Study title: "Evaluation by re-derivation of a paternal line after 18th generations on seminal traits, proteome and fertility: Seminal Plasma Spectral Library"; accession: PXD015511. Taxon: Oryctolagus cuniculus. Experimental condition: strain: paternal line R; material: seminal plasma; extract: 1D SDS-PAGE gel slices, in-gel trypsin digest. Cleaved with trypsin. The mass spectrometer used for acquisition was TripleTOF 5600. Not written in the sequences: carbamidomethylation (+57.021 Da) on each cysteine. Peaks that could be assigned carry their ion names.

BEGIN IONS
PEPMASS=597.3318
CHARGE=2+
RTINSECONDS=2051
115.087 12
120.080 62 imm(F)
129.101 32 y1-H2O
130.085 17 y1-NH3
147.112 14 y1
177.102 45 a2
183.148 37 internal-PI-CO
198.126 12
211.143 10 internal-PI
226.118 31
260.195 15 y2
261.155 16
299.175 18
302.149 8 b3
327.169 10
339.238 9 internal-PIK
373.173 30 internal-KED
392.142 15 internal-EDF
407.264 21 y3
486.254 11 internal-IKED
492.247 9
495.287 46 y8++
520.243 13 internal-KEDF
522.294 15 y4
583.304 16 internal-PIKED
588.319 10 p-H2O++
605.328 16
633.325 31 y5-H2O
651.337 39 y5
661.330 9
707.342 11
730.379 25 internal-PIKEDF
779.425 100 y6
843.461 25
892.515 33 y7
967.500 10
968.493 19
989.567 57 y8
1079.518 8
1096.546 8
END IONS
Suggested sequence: GFPIKEDFLK
How sure: very strong, 99%
Molecular formula: C58H88N12O15
Calculated mass: 1192.6492 Da
Precursor mass error: -0.1 ppm
Matched intensity: 77%
Bonds covered: 8 of 9